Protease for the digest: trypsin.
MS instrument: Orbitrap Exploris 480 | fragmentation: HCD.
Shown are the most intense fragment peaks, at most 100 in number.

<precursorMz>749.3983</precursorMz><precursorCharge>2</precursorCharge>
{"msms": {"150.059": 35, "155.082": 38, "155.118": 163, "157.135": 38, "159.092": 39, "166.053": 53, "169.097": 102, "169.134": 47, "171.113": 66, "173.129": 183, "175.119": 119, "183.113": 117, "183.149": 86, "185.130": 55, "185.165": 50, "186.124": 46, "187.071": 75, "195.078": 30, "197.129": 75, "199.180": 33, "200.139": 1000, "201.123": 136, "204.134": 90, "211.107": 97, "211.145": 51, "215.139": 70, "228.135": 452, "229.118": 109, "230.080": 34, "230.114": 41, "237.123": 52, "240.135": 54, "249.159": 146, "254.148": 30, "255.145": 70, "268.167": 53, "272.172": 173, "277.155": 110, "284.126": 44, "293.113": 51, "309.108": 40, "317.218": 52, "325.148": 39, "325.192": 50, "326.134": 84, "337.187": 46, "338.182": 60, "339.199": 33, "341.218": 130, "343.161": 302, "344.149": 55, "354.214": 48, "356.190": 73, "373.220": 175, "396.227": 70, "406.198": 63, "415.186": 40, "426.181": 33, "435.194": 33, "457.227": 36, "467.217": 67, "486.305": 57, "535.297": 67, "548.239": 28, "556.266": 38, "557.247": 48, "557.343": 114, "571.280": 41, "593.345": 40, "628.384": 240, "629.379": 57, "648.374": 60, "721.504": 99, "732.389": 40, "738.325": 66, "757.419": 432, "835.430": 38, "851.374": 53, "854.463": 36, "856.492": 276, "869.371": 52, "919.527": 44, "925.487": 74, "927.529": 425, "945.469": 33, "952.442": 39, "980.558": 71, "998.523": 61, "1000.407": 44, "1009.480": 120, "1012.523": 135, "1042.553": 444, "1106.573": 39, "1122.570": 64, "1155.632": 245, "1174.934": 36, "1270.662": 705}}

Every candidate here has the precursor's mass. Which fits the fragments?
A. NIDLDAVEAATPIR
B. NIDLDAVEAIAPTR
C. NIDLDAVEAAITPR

C, that is, NIDLDAVEAAITPR. How many b and y ions does each candidate match? 13 for A, 13 for B and 15 for C.

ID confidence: almost certain, 99%
Labelled peaks: {"157.14": "internal AI-28", "171.11": "internal AV", "175.12": "y1", "185.13": "internal AI", "187.07": "internal DA", "197.13": "internal IT-18", "200.14": "a2", "201.12": "internal ID-28", "211.11": "b2-17", "215.14": "internal IT", "228.14": "b2", "229.12": "internal ID", "255.15": "y2-17", "272.17": "y2", "325.15": "b3-18", "326.13": "b3-17", "343.16": "b3", "344.15": "internal DLD", "356.19": "y3-17", "373.22": "y3", "415.19": "internal DLDA", "457.23": "internal IDLD", "486.31": "y4", "557.34": "y5", "571.28": "b5", "628.38": "y6", "757.42": "y7", "856.49": "y8", "927.53": "y9", "1042.55": "y10", "1155.63": "y11", "1270.66": "y12"}